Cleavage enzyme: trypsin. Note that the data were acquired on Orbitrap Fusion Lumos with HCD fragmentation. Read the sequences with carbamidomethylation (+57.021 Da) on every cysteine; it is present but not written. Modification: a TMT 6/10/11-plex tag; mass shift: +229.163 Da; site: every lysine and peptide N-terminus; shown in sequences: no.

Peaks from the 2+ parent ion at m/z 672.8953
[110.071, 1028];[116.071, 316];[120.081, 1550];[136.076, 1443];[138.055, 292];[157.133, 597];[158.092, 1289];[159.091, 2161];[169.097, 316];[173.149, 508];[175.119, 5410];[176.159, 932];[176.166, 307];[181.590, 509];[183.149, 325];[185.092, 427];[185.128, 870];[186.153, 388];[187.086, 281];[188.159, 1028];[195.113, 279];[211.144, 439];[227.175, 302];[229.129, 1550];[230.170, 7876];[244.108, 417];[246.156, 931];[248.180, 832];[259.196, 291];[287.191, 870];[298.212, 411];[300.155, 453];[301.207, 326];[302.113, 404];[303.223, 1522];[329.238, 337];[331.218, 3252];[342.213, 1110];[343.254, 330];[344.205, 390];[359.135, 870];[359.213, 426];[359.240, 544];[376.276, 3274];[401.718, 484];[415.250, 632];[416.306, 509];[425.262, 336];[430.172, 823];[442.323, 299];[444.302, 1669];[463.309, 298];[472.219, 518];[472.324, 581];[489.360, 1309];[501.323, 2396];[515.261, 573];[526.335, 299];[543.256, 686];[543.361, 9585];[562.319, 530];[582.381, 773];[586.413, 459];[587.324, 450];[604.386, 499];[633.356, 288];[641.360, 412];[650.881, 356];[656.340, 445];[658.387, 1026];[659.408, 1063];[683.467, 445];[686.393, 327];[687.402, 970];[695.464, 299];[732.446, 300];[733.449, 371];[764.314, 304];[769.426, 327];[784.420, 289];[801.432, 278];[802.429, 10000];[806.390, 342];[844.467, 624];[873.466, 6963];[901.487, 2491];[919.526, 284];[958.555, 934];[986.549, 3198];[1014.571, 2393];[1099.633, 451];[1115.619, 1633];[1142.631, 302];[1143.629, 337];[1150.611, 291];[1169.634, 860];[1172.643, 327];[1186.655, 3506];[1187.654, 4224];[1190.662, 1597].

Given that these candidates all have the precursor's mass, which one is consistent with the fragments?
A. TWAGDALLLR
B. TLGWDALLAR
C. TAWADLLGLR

B, namely TLGWDALLAR. Per candidate, the matched b and y ions number 3 for A, 17 for B and 3 for C.

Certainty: very strong, 99%
Annotated peaks: 157.133 int. AL-CO, 158.092 y1-NH3, 159.091 immonium W, 175.119 y1, 185.128 int. AL, 227.175 int. LL, 229.129 y2-NH3, 230.170 intact tag, 244.108 int. GW, 246.156 y2, 298.212 int. ALL, 300.155 int. DAL, 302.113 int. WD, 303.223 a1, 331.218 b1, 342.213 y3-NH3, 359.135 int. GWD, 359.240 y3, 416.306 a2, 430.172 int. GWDA, 444.302 b2, 472.219 int. LGWD, 472.324 y4, 501.323 b3, 526.335 y5-NH3, 543.361 y5, 641.360 y6-NH3, 658.387 y6, 659.408 a4, 687.402 b4, 784.420 b5-H2O, 802.429 b5, 844.467 y7, 873.466 b6, 901.487 y8, 958.555 a7, 986.549 b7, 1014.571 y9, 1099.633 b8